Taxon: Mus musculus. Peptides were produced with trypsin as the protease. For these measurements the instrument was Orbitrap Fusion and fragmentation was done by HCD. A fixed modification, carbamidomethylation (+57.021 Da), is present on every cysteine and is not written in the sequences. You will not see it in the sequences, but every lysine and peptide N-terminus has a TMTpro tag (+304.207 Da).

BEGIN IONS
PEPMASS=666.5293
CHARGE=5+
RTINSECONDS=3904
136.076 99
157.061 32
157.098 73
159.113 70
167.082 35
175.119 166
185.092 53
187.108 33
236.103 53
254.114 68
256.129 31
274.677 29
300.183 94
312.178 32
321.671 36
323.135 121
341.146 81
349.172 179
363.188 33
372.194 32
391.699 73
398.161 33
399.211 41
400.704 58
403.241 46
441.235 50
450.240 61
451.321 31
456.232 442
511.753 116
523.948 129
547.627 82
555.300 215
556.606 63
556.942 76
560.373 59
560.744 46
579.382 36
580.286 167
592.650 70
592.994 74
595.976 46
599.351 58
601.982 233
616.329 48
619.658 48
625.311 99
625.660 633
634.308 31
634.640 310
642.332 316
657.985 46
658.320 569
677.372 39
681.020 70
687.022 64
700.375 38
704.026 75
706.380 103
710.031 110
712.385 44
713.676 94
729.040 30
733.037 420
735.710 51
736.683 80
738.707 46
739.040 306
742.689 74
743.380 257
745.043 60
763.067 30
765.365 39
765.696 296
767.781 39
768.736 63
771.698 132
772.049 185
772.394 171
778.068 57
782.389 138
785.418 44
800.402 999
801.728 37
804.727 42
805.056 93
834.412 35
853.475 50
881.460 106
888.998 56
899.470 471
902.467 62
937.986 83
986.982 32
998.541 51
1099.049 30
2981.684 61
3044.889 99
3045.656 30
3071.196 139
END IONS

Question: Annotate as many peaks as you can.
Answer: 800.40 [y8], 658.32 [b11+++], 899.47 [y9], 456.23 [y4], 642.33 [y6], 634.64 [b10+++], 743.38 [y7], 555.30 [y5], 349.17 [b3-H3PO4++], 580.29 [b9+++], 175.12 [y1], 782.39 [y8-H2O], 511.75 [b6-H3PO4++], 881.46 [y9-H2O], 136.08 [immonium Y], 625.31 [y6-NH3], 937.99 [b11-H3PO4++], 556.94 [b8+++ 13C], 157.10 [internal VG], 391.70 [y8-H2O++], 159.11 [internal SV-CO], 556.61 [b8+++], 902.47 [b10-H3PO4++], 450.24 [y9++], 400.70 [y8++], 185.09 [internal PS], 998.54 [y10], 441.24 [y9-H2O++], 560.74 [b6++], 785.42 [b8-H3PO4++], 399.21 [y3], 321.67 [y6++], 167.08 [internal PS-H2O], 834.41 [b8++], 187.11 [internal SV], 363.19 [y7-H2O++], 398.16 [b3++], 372.19 [y7++], 986.98 [b11++], 312.18 [y2], 256.13 [internal APS]

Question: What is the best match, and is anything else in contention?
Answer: S[Phospho]RS[Phospho]PLDKDAYAPSSSVVGTSVGSHR [0.99]

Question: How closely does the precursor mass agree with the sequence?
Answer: Since the calculated m/z is 666.5302, the error works out to -1.4 ppm.